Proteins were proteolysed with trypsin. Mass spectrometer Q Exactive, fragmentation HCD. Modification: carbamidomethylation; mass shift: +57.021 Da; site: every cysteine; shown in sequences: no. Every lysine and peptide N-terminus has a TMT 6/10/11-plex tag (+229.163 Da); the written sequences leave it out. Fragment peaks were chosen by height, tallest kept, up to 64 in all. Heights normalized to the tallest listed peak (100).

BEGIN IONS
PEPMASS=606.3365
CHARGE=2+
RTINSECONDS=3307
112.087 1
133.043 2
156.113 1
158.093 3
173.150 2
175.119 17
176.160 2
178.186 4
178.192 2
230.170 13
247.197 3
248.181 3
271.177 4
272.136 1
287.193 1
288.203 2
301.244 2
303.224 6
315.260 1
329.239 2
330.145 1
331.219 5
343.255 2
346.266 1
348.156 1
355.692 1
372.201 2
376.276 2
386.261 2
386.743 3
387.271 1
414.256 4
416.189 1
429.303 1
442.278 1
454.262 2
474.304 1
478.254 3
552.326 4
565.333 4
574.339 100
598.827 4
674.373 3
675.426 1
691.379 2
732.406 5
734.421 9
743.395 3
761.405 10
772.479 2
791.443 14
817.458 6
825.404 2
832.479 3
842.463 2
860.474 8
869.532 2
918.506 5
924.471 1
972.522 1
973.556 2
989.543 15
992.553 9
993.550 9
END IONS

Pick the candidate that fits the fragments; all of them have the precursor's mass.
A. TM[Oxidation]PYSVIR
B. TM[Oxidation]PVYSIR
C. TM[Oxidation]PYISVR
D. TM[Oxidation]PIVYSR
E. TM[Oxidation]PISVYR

A = TM[Oxidation]PYSVIR. Matching the b and y ions to the spectrum gives 9 for A, 7 for B, 5 for C, 4 for D and 4 for E.

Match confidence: confident, 99%
Fragment matches: 175.119 [y1]; 288.203 [y2]; 387.271 [y3]; 474.304 [y4]; 734.421 [y6]; 331.219 [b1]; 478.254 [b2]; 825.404 [b5]; 924.471 [b6]; 158.093 [y1-NH3]; 271.177 [y2-NH3]; 817.458 [y7-CH4SO]; 414.256 [b2-CH4SO]; 674.373 [b4-CH4SO]; 761.405 [b5-CH4SO]; 860.474 [b6-CH4SO]; 973.556 [b7-CH4SO]; 303.224 [a1]; 574.339 [precursor-CH4SO²⁺]; 112.087 [imm. R-NH3]; 230.170 [tag ion]